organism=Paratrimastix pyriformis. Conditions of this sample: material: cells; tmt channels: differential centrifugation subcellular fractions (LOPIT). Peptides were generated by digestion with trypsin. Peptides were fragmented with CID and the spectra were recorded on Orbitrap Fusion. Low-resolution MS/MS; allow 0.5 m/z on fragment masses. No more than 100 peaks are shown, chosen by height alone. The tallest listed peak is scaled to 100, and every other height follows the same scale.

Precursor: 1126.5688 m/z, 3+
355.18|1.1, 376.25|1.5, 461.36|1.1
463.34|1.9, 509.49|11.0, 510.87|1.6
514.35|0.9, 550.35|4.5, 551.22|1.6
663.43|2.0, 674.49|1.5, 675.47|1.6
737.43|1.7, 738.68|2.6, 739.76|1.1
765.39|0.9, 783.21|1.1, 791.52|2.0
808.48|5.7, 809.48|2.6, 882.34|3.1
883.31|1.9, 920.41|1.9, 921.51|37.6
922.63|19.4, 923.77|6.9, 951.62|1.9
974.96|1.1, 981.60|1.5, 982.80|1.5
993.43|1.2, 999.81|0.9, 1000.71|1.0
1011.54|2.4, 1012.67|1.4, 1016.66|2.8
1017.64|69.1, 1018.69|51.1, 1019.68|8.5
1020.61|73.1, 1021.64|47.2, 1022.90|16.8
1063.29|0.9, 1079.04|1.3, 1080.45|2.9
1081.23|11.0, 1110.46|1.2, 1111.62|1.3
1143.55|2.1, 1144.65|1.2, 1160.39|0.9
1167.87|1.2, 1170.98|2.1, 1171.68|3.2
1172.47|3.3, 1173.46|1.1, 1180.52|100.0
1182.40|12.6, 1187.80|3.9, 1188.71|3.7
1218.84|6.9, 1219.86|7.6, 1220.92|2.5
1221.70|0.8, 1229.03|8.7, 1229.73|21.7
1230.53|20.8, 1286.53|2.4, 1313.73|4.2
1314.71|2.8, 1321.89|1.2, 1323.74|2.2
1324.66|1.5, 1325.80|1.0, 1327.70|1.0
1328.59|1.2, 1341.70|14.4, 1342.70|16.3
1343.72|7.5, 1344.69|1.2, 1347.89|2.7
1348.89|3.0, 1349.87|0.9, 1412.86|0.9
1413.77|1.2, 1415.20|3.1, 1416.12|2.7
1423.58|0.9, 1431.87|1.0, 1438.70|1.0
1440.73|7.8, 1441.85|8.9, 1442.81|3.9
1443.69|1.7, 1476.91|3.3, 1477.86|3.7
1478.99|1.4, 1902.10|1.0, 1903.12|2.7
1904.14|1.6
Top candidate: [+229.1629]-SMSTTAIVPTPDGEDAVEC[+57.0215]GIPEQLSSK[+229.1629] (confidence 99%)
Modified residues: a TMT 6/10/11-plex tag on the N-terminus, carbamidomethylation on C19 and a TMT 6/10/11-plex tag on K28 | Explained intensity: 51% | Backbone bonds with an ion: 9 of 27 | Protein match: Adenylyl cyclase-associated protein (PAPYR_7821, A0ABQ8UH99) | Protein positions: 99-126 | Observed mass: 3376.685 Da
Assignments: b8 at 1020.61, y7 at 1017.64, y7 13C at 1018.69, b8 13C at 1021.64, b7 at 921.51, b7 13C at 922.63, y17-H2O++ at 1022.90, y7++ at 509.49, y21++ at 1229.03, b10 at 1218.84, b6 at 808.48, y3 at 550.35, y9 at 1187.80, y11 13C at 1477.86, y11 at 1476.91, y18++ at 1080.45, y10 at 1347.89, b6 13C at 809.48, y3 13C at 551.22